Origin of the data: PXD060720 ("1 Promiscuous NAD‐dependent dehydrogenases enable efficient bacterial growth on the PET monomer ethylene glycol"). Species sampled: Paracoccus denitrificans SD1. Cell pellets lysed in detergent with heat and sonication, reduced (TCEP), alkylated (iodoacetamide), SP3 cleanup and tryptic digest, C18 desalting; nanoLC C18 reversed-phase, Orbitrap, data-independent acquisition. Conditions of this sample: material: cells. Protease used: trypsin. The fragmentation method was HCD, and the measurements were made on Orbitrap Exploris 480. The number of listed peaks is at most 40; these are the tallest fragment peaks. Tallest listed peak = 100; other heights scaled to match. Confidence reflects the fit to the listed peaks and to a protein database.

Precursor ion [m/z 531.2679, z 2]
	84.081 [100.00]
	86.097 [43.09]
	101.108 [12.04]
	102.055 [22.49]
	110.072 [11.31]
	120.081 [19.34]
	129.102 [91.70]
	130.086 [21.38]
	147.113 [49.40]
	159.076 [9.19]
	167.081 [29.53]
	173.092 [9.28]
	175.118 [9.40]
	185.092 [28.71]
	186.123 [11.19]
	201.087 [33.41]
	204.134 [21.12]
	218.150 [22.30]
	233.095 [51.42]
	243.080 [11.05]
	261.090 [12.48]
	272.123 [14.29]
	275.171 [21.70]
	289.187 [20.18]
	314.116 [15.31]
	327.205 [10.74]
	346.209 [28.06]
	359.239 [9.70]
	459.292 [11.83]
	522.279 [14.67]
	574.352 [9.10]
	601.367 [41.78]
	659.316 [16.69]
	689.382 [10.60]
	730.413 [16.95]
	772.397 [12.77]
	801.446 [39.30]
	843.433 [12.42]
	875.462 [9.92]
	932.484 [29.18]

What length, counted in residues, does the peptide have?
Peptide length = 11 residues.

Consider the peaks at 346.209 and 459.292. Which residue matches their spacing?
A difference of 113.083 is observed; it matches leucine or isoleucine (L/I), residue mass 113.084.

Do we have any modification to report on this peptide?
No, none.

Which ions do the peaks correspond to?
y1 (147.113), y2 (204.134), y3 (275.171), y4 (346.209), y5 (459.292), y7 (601.367), y8 (730.413), y9 (801.446), y10 (932.484), b2 (261.090), y1-H2O (129.102), y1-NH3 (130.086), y2-H2O (186.123), b2-H2O (243.080), b3-H2O (314.116), a1 (102.055), a2 (233.095), internal AE-CO (173.092), internal AE (201.087), internal AEA (272.123), internal AALA (327.205), Imm-K-NH3 (84.081), Imm-L/I (86.097), Imm-K (101.108)

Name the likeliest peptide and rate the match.
EMAEAALAAGK
P(correct): 99%
Also possible: none found

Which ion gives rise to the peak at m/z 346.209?
The peak at m/z 346.209 comes from y4, that is, the last 4 residues (AAGK), charge 1+.